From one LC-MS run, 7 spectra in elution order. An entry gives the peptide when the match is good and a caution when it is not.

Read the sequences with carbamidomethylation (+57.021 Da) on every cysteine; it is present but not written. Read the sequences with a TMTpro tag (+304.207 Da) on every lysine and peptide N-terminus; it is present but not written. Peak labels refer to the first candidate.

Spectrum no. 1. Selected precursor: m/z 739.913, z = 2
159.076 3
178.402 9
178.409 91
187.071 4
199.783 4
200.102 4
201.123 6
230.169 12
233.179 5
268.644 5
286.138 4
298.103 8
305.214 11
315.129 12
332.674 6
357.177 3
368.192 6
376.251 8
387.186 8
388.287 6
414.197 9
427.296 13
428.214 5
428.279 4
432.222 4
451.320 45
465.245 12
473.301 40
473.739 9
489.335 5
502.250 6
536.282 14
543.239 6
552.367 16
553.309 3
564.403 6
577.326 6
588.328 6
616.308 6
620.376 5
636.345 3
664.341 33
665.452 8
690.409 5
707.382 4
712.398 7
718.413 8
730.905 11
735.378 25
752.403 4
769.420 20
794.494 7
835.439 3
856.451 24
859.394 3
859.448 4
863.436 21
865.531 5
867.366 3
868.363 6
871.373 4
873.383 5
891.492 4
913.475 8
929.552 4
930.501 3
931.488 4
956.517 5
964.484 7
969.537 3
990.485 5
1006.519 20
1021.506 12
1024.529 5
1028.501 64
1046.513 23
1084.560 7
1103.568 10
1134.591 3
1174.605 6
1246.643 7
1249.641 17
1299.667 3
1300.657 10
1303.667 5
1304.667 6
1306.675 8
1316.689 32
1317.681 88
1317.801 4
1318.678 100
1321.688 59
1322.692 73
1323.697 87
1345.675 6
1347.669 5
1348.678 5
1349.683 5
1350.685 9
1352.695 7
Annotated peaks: cleaved tag (305.214) | b1 (376.251) | y1 (451.320) | b2 (489.335) | y2 (588.328) | b3 (620.376) | prec-H2O++ (730.905) | y5 (859.448) | b6 (891.492) | y6 (990.485) | b7 (1028.501) | y7 (1103.568)
Top candidate: ALMAAEDK with a sodium ion in place of a proton (+21.982 Da); the site is not settled
Match probability: 0.40

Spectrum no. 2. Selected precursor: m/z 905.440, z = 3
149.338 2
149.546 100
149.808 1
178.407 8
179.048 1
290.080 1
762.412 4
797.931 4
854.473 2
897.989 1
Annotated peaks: y1 (179.048) | y2-H2O (290.080) | b8++ (762.412) | b9++ (797.931) | b10++ (854.473) | b11++ (897.989)
Top candidate: KAEDIENDALSPEEQEEC
Match probability: 0.90
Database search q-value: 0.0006

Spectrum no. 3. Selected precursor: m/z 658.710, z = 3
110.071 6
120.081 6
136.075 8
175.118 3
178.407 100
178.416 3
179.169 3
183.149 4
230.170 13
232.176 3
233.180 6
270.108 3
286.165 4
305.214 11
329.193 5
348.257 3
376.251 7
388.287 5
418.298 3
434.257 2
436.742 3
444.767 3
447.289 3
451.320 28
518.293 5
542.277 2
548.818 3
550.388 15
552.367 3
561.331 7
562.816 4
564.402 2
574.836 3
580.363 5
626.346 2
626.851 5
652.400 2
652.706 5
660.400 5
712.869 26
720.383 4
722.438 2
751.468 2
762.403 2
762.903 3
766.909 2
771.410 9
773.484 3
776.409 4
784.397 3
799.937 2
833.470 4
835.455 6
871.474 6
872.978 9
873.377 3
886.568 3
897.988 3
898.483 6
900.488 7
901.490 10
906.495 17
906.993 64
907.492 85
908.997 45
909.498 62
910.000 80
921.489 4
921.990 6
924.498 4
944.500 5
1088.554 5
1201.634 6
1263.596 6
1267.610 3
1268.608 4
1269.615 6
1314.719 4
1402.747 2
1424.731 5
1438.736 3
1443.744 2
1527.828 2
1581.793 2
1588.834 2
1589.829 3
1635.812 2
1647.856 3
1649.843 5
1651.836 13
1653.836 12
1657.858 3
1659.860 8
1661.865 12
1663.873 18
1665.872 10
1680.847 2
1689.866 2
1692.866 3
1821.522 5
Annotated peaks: cleaved tag (305.214) | a1 (348.257) | b1 (376.251) | b2 (447.289) | y1 (451.320) | y2 (550.388) | b3 (561.331) | prec-H2O+++ (652.706) | b4 (660.400) | y4 (722.438) | b5 (773.484) | y12++ (799.937) | y5-NH3 (833.470) | b6 (886.568) | y7 (1088.554) | y8 (1201.634) | y9 (1314.719) | b11 (1424.731) | y11 (1527.828)
Top candidate: AANVLLSEQGDVK and a sodium ion in place of a proton (+21.982 Da), position not fixed by the fragments
Match probability: 0.40

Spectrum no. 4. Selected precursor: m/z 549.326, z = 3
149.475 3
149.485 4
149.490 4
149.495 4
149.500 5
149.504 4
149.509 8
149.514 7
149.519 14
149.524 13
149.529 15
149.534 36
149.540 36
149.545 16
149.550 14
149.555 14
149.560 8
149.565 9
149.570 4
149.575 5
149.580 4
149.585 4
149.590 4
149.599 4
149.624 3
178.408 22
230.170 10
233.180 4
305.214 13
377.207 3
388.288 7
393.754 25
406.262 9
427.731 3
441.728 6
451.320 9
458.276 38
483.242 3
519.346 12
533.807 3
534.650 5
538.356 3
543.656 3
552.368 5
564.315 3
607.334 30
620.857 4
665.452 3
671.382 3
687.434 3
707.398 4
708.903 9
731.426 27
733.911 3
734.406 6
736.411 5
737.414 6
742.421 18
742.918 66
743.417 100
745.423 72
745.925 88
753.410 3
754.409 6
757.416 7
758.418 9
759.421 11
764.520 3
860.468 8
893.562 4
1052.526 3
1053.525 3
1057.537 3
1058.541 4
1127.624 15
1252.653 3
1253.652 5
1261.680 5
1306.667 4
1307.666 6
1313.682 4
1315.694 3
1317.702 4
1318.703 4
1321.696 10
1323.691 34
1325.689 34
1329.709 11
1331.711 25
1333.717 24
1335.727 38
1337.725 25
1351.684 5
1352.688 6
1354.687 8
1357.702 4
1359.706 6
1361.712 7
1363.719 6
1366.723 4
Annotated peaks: cleaved tag (305.214) | b1 (406.262) | y1 (451.320) | b2 (519.346) | y2 (552.368) | y7++ (564.315) | y8++ (620.857) | y3 (665.452) | b4 (753.410) | y4 (764.520) | y5 (893.562) | y7 (1127.624)
Top candidate: TLPDEVLTK, carrying a sodium ion in place of a proton (+21.982 Da) at an undetermined site
Match probability: 0.40

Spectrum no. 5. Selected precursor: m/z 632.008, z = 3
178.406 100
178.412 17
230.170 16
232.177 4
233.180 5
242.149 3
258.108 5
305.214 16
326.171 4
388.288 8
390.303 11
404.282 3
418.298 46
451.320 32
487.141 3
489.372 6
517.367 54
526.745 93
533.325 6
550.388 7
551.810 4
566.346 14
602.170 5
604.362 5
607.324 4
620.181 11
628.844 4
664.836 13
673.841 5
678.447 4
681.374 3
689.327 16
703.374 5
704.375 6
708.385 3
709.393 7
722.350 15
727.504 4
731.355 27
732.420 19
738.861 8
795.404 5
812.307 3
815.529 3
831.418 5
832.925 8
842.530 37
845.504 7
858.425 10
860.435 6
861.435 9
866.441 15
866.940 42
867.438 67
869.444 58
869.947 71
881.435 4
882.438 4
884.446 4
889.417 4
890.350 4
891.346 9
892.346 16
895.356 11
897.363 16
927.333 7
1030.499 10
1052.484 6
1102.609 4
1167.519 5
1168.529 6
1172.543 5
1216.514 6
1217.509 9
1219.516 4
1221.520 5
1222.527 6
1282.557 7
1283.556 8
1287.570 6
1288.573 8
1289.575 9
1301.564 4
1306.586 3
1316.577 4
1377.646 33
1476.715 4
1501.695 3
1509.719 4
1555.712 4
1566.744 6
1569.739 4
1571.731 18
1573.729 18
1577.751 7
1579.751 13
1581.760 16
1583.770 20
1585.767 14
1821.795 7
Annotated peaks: cleaved tag (305.214) | internal-PLD (326.171) | a1 (390.303) | b1 (418.298) | y1 (451.320) | internal-DYGE(na) (487.141) | a2 (489.372) | b2 (517.367) | y6++ (526.745) | y2 (566.346) | y3 (681.374) | y9++ (689.327) | b4 (727.504) | y10++ (738.861) | b5 (842.530) | y5 (889.417) | y6 (1052.484) | y7 (1167.519) | y7 isotope (1168.529) | y9 (1377.646) | y10 (1476.715)
Top candidate: LVPLDYGEDDK and a sodium ion in place of a proton (+21.982 Da), position not fixed by the fragments
Match probability: 0.90
From protein: RNA-binding protein 25 (RBM25, P49756)
Residues: 712-722
Organism: Homo sapiens

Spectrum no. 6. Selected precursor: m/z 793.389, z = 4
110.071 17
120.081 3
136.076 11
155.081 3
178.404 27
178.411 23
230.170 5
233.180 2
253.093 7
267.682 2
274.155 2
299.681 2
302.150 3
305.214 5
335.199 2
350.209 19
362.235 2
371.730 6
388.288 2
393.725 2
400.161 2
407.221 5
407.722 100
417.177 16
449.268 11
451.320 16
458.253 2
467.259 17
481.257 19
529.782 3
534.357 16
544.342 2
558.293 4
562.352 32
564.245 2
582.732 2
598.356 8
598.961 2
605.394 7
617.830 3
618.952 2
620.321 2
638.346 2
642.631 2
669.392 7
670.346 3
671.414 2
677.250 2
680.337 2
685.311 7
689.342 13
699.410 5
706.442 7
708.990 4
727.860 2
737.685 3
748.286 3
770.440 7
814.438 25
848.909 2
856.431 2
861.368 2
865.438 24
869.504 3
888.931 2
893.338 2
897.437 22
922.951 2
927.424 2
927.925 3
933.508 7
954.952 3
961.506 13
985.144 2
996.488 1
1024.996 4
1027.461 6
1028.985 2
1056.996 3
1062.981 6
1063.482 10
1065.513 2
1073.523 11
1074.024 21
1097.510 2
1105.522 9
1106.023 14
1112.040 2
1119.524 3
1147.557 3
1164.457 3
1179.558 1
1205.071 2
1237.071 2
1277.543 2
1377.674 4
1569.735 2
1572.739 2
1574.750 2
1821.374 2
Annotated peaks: imm(H) (110.071) | imm(F) (120.081) | imm(Y) (136.076) | internal-PG (155.081) | internal-HD (253.093) | y2-CH4SO++ (267.682) | y2++ (299.681) | internal-FPG (302.150) | cleaved tag (305.214) | y3++ (335.199) | b4++ (350.209) | b1 (362.235) | internal-HDF (400.161) | b5++ (407.722) | internal-DFPG (417.177) | b2 (449.268) | y1 (451.320) | y5-H2O++ (458.253) | y5++ (467.259) | b6++ (481.257) | b7++ (529.782) | a3 (534.357) | b3-H2O (544.342) | b8++ (558.293) | b3 (562.352) | y2 (598.356) | y3-CH4SO (605.394) | y3 (669.392) | a4 (671.414) | internal-PNQD(na)AE (677.250) | b10-H2O++ (680.337) | b10++ (689.342) | b4 (699.410) | y4-CH4SO (706.442) | y10++ (727.860) | y4 (770.440) | b5 (814.438) | y12++ (848.909) | y13-CH4SO++ (865.438) | y5-CH4SO (869.504) | y13-NH3++ (888.931) | y13++ (897.437) | y14-CH4SO++ (922.951) | b14++ (927.424) | b14++ isotope (927.925) | y5 (933.508) | y14++ (954.952) | b6 (961.506) | y16-CH4SO++ (1024.996) | b16++ (1027.461) | y16++ (1056.996) | b17++ (1062.981) | b17++ isotope (1063.482) | y17-CH4SO++ (1073.523) | y17-CH4SO++ isotope (1074.024) | y17++ (1105.522) | y17++ isotope (1106.023) | b18++ (1119.524) | b10 (1377.674)
Top candidate: GSIHDFPGFDPNQDAEALYTAM(ox)K with a sodium ion in place of a proton (+21.982 Da); the site is not settled
Match probability: 0.90
From protein: Annexin A6 (ANXA6, P08133)
Residues: 12-34
Organism: Homo sapiens

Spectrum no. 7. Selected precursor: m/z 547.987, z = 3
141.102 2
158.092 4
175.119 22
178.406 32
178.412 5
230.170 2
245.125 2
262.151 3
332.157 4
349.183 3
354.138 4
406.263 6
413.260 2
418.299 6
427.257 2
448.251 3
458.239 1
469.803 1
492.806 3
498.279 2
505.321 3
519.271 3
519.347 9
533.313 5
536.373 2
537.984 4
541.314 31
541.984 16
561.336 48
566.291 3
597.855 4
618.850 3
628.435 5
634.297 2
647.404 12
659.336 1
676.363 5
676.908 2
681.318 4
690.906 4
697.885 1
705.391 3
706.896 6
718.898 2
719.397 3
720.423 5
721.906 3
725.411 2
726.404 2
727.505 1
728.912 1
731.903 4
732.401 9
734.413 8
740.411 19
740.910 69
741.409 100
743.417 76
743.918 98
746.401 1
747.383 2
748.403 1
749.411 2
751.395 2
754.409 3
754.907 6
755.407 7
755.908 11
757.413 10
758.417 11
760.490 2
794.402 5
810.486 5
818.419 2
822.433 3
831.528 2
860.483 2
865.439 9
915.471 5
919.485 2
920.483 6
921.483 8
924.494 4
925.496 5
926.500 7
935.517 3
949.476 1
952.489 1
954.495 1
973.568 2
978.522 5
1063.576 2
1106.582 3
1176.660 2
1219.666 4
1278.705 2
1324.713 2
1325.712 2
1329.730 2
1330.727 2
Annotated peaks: y1-NH3 (158.092) | y1 (175.119) | y2-NH3 (245.125) | y2 (262.151) | y3-NH3 (332.157) | y3 (349.183) | b1 (406.263) | y4 (448.251) | y9++ (498.279) | b2 (519.347) | prec-H2O+++ (541.984) | y5 (561.336) | y11++ (618.850) | b3 (647.404) | y6-NH3 (681.318) | b4 (760.490) | y7-NH3 (794.402) | b5 (831.528) | y8-NH3 (865.439) | y9-NH3 (978.522) | y10-NH3 (1106.582) | y11-NH3 (1219.666)
Top candidate: TLQLALDLVSSR + a sodium ion in place of a proton (+21.982 Da) (site open)
Match probability: 0.90
From protein: Coatomer subunit beta (COPB1, P53618)
Residues: 340-351
Organism: Homo sapiens

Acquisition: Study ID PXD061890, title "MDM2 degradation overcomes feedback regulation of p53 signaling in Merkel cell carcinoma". Organism of origin: Homo sapiens. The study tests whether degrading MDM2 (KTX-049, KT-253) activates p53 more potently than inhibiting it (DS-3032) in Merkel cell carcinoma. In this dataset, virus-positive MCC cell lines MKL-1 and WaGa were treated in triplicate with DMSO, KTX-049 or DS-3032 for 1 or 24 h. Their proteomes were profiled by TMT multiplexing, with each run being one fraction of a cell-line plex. The sample was digested using trypsin. Mass spectrometer Orbitrap Fusion Lumos, fragmentation HCD.